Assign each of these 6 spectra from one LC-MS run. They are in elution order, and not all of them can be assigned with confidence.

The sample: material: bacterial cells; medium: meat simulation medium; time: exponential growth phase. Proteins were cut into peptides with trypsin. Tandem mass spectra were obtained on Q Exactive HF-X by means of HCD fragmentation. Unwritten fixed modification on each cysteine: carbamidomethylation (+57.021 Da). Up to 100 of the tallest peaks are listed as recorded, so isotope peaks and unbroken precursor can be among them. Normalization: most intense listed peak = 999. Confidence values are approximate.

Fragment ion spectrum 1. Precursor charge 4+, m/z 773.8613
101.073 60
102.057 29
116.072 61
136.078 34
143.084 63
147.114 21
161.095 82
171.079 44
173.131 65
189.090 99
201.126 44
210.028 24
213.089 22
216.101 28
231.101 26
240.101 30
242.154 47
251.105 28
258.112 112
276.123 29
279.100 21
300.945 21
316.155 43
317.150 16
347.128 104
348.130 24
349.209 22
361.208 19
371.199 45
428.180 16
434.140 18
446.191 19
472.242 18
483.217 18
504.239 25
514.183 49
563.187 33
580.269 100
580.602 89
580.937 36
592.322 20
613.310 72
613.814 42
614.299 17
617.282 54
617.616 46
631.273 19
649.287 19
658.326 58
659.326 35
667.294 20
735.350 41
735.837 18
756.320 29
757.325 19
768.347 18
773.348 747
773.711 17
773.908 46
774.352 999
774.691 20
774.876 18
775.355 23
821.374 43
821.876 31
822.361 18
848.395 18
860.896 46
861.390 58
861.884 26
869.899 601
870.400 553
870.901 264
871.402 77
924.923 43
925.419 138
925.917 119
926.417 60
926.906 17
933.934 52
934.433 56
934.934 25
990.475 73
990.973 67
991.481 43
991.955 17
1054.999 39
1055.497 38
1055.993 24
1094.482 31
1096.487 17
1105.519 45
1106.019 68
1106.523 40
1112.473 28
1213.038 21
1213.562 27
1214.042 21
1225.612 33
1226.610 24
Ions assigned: 147.114 = y1+ +K; 349.209 = y3+ +TT; 1225.612 = y10+; 613.310 = y10++; 735.350 = y12++ +ED; 821.374 = y14++ +GD; 869.899 = y15++ +P; 580.269 = y15+++; 933.934 = y16++ +Q; 990.475 = y17++ +I; 1054.999 = y18++ +E; 1105.519 = y19++ +T; 1213.038 = y21++ +SQ; 189.090 = b2+ +ST; 276.123 = b3+ +S; 504.239 = b5+ +ID; 667.294 = b6+ +Y; 1112.473 = b10+; 116.072 = y2-NH3++; 860.896 = y15-H2O++; 861.390 = y15-NH3++; 924.923 = y16-H2O++; 925.419 = y16-NH3++; 1096.487 = y19-H2O++; 171.079 = b2-H2O+; 258.112 = b3-H2O+; 371.199 = b4-H2O+; 649.287 = b6-H2O+; 1094.482 = b10-H2O+; 161.095 = a2+; 173.131 = SI-CO internal; 201.126 = SI internal; 213.089 = TE-H2O internal; 216.101 = SQ internal; 231.101 = TE internal; 242.154 = IQ internal; 251.105 = YS internal; 279.100 = DY internal; 316.155 = SID internal; 317.150 = SQT internal; 446.191 = SQTE internal; 514.183 = PGDED internal; 101.073 = immonium Q; 102.057 = immonium E; 136.078 = immonium Y; 580.602 = y15+++ 13C; 580.937 = y15+++ 13C2; 613.814 = y10++ 13C; 821.876 = y14++ 13C; 861.884 = y15-NH3++ 13C; 870.400 = y15++ 13C; 870.901 = y15++ 13C2; 871.402 = y15++ 13C3; 925.917 = y16-NH3++ 13C; 926.417 = y16-NH3++ 13C2; 934.433 = y16++ 13C; 934.934 = y16++ 13C2; 990.973 = y17++ 13C; 991.481 = y17++ 13C2; 1055.497 = y18++ 13C; 1055.993 = y18++ 13C2; 1106.019 = y19++ 13C; 1106.523 = y19++ 13C2; 1226.610 = y10+ 13C
Sequence: STSIDYSQTEIQPGDEDHRGFSYETTK selected as M+1
P(correct): 98%

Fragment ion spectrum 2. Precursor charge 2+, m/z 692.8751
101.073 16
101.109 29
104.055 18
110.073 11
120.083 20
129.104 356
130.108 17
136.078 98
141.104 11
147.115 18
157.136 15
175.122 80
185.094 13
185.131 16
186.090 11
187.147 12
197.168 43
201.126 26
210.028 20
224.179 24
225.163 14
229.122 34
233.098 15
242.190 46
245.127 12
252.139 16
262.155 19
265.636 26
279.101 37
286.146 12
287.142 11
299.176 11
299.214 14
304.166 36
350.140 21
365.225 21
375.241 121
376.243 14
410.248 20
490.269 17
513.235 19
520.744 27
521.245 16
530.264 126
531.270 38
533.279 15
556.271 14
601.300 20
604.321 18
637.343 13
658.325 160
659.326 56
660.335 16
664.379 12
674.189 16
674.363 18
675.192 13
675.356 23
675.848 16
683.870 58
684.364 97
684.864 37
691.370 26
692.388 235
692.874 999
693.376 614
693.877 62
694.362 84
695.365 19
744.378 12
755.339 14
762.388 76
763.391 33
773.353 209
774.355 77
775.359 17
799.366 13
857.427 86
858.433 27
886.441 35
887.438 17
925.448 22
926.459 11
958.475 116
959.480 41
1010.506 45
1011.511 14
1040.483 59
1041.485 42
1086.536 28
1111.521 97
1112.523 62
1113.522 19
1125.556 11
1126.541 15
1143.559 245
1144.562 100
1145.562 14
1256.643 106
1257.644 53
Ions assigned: 175.122 = y1+ +R; 262.155 = y2+ +S; 375.241 = y3+ +I; 490.269 = y4+ +D; 637.343 = y5+ +F; 857.427 = y7+ +YG; 958.475 = y8+ +T; 1086.536 = y9+ +Q; 1143.559 = y10+ +G; 1256.643 = y11+ +L; 242.190 = b2+ +KL; 299.214 = b3+ +G; 1010.506 = b9+; 245.127 = y2-NH3+; 1125.556 = y10-H2O+; 1126.541 = y10-NH3+; 224.179 = b2-H2O+; 225.163 = b2-NH3+; 410.248 = b4-NH3+; 674.363 = b6-NH3+; 101.109 = a1+; 683.870 = precursor-H2O++; 684.364 = precursor-NH3++; 692.874 = precursor++; 299.176 = LGQ internal; 101.073 = immonium Q; 120.083 = immonium F; 136.078 = immonium Y; 376.243 = y3+ 13C; 684.864 = precursor-NH3++ 13C; 693.376 = precursor++ 13C; 693.877 = precursor++ 13C2; 858.433 = y7+ 13C; 959.480 = y8+ 13C; 1011.511 = b9+ 13C; 1144.562 = y10+ 13C; 1145.562 = y10+ 13C2; 1257.644 = y11+ 13C
Sequence: KLGQTYGFDISR
P(correct): 99%

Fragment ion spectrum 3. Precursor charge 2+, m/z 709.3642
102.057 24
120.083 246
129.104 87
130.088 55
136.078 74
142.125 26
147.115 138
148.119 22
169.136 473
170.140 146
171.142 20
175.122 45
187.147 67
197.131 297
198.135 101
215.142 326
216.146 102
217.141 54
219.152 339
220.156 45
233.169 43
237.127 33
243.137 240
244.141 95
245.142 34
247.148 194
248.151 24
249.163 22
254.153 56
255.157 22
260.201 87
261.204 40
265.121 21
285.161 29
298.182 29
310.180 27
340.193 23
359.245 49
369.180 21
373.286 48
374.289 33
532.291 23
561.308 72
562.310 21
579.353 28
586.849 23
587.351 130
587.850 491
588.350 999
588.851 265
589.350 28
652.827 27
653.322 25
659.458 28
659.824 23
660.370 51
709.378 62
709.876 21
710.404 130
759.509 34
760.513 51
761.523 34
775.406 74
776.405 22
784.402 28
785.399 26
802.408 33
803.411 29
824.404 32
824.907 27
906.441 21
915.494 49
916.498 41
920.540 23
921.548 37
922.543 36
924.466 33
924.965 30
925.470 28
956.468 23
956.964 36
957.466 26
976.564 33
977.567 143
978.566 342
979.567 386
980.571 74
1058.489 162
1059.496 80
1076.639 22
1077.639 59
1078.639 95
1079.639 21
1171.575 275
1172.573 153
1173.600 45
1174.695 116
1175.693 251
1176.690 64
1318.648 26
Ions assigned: 175.122 = y1+ +R; 359.245 = y3+ +AI; 561.308 = y5+ +SD; 660.370 = y6+ +V; 775.406 = y7+ +D; 1058.489 = y10+ +N(-nh3)GE; 1171.575 = y11+ +L; 1318.648 = y12+ +F; 659.824 = y12++; 247.148 = b2+ +VF; 219.152 = a2+; 102.057 = immonium E; 120.083 = immonium F; 220.156 = a2+ 13C; 248.151 = b2+ 13C; 562.310 = y5+ 13C; 776.405 = y7+ 13C; 1059.496 = y10+ 13C; 1172.573 = y11+ 13C
Sequence: VFLN(-nh3)GEDVSDAIR
P(correct): 70%

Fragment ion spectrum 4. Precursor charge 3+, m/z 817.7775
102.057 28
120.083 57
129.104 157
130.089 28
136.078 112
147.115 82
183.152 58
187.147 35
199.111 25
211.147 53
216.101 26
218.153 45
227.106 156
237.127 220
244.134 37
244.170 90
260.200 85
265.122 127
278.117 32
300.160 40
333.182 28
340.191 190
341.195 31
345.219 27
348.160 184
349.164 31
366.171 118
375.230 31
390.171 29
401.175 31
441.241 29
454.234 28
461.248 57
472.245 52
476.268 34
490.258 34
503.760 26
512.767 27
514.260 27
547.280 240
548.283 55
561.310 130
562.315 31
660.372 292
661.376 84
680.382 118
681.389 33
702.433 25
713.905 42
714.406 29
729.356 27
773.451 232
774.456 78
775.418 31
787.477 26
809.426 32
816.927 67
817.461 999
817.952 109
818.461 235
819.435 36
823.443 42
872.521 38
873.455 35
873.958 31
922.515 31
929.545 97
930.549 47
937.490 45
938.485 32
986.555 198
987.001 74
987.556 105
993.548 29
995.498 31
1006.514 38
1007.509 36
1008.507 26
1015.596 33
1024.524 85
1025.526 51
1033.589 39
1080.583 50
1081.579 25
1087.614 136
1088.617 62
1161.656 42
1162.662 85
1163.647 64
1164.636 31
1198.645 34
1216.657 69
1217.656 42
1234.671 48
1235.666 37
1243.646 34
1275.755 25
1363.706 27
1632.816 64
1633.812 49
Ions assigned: 147.115 = y1+ +K; 260.200 = y2+ +I; 375.230 = y3+ +D; 490.258 = y4+ +D; 547.280 = y5+ +G; 773.451 = y7+ +LI; 872.521 = y8+ +V; 929.545 = y9+ +G; 986.555 = y10+ +G; 1087.614 = y11+ +T; 1216.657 = y12+ +E; 713.905 = y14++ +PL; 244.134 = b2+ +KD; 561.310 = b5+ +FGI; 823.443 = b7+ +VY; 937.490 = b8+ +N; 1024.524 = b9+ +S; 512.767 = b9++; 1234.671 = b11+ +PL; 1363.706 = b12+ +E; 129.104 = y1-H2O+; 130.089 = y1-NH3+; 472.245 = y4-H2O+; 1198.645 = y12-H2O+; 993.548 = y19-NH3++; 227.106 = b2-NH3+; 216.101 = b4-NH3++; 1006.514 = b9-H2O+; 503.760 = b9-H2O++; 183.152 = PL-CO internal; 211.147 = PL internal; 278.117 = YN internal; 340.191 = PLE internal; 401.175 = IGDD internal; 441.241 = PLET internal; 102.057 = immonium E; 120.083 = immonium F; 136.078 = immonium Y; 341.195 = PLE internal 13C; 548.283 = y5+ 13C; 562.315 = b5+ 13C; 714.406 = y14++ 13C; 774.456 = y7+ 13C; 930.549 = y9+ 13C; 987.556 = y10+ 13C; 1007.509 = b9-H2O+ 13C; 1008.507 = b9-H2O+ 13C2; 1025.526 = b9+ 13C; 1088.617 = y11+ 13C; 1217.656 = y12+ 13C; 1235.666 = b11+ 13C
Sequence: KDFGIVYNSPLETGGVLIGDDIK selected as M+1
P(correct): 99%

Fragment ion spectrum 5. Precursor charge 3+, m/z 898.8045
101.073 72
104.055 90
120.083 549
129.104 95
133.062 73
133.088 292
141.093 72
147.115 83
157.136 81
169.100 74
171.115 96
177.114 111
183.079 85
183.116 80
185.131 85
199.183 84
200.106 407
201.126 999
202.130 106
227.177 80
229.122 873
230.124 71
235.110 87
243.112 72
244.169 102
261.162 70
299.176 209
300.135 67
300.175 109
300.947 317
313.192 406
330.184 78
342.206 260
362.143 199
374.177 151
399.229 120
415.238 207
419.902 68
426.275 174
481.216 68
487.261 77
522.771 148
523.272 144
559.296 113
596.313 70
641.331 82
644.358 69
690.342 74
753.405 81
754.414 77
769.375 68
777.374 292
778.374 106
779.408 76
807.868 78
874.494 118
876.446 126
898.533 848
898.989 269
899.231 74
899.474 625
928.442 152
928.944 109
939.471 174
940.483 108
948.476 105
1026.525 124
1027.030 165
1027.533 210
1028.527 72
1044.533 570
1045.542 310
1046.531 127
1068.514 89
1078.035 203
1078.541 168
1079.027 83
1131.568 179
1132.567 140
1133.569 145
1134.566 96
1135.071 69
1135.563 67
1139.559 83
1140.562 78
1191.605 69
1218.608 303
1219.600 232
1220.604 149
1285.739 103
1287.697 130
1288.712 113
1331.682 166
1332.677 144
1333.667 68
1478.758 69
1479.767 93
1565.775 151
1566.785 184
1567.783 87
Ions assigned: 147.115 = y1+ +K; 261.162 = y3+ +GG; 415.238 = y5+ +PG; 779.408 = y8+ +LNH; 807.868 = y16++; 928.442 = y18++ +LQ; 1078.035 = y20++ +WL; 200.106 = b2+ +AQ; 313.192 = b3+ +L; 426.275 = b4+ +L; 129.104 = y1-H2O+; 183.079 = b2-NH3+; 1131.568 = b20-NH3++; 101.073 = immonium Q; 104.055 = immonium M; 928.944 = y18++ 13C; 1078.541 = y20++ 13C
Sequence: AQLLIWLLQTNSGDMTELNHPGGGK selected as M+1
P(correct): 90%

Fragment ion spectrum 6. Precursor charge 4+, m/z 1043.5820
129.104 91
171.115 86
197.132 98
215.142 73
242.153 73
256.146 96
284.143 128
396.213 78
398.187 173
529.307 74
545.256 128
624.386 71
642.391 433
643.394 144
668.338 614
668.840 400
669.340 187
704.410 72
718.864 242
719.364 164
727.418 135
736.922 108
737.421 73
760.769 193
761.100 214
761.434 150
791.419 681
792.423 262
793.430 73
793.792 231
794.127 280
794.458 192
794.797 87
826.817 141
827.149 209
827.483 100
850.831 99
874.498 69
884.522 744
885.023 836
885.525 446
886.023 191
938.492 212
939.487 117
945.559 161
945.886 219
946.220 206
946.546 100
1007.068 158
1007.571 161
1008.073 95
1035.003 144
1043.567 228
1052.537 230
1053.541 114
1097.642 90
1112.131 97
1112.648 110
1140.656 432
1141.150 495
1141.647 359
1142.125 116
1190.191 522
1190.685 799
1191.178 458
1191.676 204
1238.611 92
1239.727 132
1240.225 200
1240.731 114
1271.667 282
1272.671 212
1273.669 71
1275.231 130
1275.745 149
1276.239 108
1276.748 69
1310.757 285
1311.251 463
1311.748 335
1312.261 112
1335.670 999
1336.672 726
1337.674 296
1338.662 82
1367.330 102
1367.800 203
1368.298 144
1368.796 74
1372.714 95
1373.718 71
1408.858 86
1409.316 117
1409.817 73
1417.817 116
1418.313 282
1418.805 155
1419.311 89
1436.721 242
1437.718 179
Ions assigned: 791.419 = y7+; 396.213 = y7++; 938.492 = y8+ +F; 1052.537 = y9+ +N; 1238.611 = y10+ +W; 1335.670 = y11+ +P; 668.338 = y11++; 1436.721 = y12+ +T; 718.864 = y12++; 529.307 = b5+; 642.391 = b6+ +I; 1007.068 = b19++; 1112.131 = b21++ +PL; 1140.656 = b22++ +G; 760.769 = b22+++; 1190.191 = b23++ +V; 793.792 = b23+++; 1239.727 = b24++ +V; 826.817 = b24+++; 1275.231 = b25++ +A; 1310.757 = b26++ +A; 1417.817 = b28++ +IT; 945.559 = b28+++; 727.418 = y7-CH4SO+; 1271.667 = y11-CH4SO+; 1372.714 = y12-CH4SO+; 624.386 = b6-H2O+; 1409.316 = b28-NH3++; 171.115 = LG internal; 197.132 = TI-H2O internal; 215.142 = TI internal; 242.153 = VAA internal; 256.146 = PW-CO internal; 284.143 = PW internal; 398.187 = PWN internal; 545.256 = PWNF internal; 643.394 = b6+ 13C; 668.840 = y11++ 13C; 669.340 = y11++ 13C2; 719.364 = y12++ 13C; 761.100 = b22+++ 13C; 761.434 = b22+++ 13C2; 792.423 = y7+ 13C; 793.430 = y7+ 13C2; 794.127 = b23+++ 13C; 794.458 = b23+++ 13C2; 794.797 = b23+++ 13C3; 827.149 = b24+++ 13C; 827.483 = b24+++ 13C2; 939.487 = y8+ 13C; 945.886 = b28+++ 13C; 946.220 = b28+++ 13C2; 1007.571 = b19++ 13C; 1008.073 = b19++ 13C2; 1053.541 = y9+ 13C; 1141.150 = b22++ 13C; 1141.647 = b22++ 13C2; 1190.685 = b23++ 13C; 1191.178 = b23++ 13C2; 1191.676 = b23++ 13C3; 1240.225 = b24++ 13C; 1240.731 = b24++ 13C2; 1272.671 = y11-CH4SO+ 13C; 1273.669 = y11-CH4SO+ 13C2; 1311.251 = b26++ 13C; 1311.748 = b26++ 13C2; 1312.261 = b26++ 13C3; 1336.672 = y11+ 13C; 1337.674 = y11+ 13C2; 1373.718 = y12-CH4SO+ 13C; 1409.817 = b28-NH3++ 13C; 1418.313 = b28++ 13C; 1418.805 = b28++ 13C2; 1419.311 = b28++ 13C3; 1437.718 = y12+ 13C
Sequence: LKGETIPGPTGELLLVQHEPLGVVAAITPWNFPSAM(ox)ITR selected as M+2
P(correct): 98%